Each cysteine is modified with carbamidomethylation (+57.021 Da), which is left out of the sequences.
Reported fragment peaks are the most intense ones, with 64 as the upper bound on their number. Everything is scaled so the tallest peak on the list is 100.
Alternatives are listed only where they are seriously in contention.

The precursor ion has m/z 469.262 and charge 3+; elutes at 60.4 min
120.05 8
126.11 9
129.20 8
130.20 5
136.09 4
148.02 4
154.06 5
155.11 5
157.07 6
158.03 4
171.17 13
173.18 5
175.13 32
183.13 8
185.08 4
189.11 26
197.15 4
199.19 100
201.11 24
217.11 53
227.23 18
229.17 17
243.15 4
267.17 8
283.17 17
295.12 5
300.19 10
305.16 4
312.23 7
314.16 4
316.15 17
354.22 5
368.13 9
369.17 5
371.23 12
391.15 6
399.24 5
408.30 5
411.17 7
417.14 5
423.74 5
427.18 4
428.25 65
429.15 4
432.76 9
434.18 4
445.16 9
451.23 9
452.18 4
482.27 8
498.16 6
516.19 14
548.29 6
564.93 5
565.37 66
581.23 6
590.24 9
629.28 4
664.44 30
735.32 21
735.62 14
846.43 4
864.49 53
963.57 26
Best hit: LLSEVEAVHGPVR
Assignment confidence: 0.99
Not ruled out: none
Modifications: none
Calculated monoisotopic mass: 1404.7725 Da
Organism: Prymnesium parvum
Precursor neutral mass: 1404.764 Da
Stretches of unproven order: P11-V12
What each peak is:
175.13 → y1
199.19 → a2
227.23 → b2
283.17 → y5^2 or y8-18^3
314.16 → b3
354.22 → y3-17
368.13 → y7^2
371.23 → y3
428.25 → y4
429.15 → y4 isotope
432.76 → y8^2
482.27 → y9^2
548.29 → y5-17
565.37 → y5
590.24 → y11^2
664.44 → y6
735.32 → y7
846.43 → y8-18
864.49 → y8
963.57 → y9

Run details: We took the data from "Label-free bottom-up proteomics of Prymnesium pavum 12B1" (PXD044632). Organism of origin: Prymnesium parvum. Experimental condition: strain: 12B1; material: lyophilized cell pellet; extract: tryptic peptides (urea/SDS lysate). Proteins were proteolysed with trypsin. Which instrument and fragmentation? Orbitrap Fusion and HCD. Fragments were measured at unit resolution, so match them within 0.5 m/z.